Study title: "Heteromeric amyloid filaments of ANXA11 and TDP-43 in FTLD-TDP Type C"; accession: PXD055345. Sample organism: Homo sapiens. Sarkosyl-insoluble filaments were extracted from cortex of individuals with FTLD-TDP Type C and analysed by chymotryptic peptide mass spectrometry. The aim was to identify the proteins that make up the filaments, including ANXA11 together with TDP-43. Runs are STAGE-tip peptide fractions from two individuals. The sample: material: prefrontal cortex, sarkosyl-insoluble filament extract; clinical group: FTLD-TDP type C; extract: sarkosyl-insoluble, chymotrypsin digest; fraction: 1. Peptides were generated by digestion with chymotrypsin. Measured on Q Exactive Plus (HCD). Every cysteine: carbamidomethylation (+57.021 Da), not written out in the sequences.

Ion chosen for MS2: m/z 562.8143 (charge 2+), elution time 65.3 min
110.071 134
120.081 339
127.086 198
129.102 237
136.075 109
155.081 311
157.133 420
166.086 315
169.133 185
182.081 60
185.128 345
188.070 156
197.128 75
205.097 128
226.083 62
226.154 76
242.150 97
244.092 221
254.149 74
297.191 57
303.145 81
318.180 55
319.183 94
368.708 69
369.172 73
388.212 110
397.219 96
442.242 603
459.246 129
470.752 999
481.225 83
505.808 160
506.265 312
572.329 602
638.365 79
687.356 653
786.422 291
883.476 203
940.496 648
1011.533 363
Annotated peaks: 166.086 y1, 303.145 y2, 459.246 y3, 572.329 y4, 687.356 y5, 786.422 y6, 883.476 y7, 442.242 y7(2+), 940.496 y8, 470.752 y8(2+), 1011.533 y9, 185.128 b2, 242.150 b3, 157.133 a2, 127.086 int GP-CO, 155.081 int GP, 169.133 int PV-CO, 197.128 int PV, 254.149 int GPV, 110.071 imm H, 120.081 imm F
Peptide: IAGPVDIRHF (0.99)
Calculated monoisotopic mass: 1123.6138 Da
Share of listed intensity explained: 76%
Bonds covered: 9 of 9
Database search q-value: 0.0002
Order not shown by the fragments: none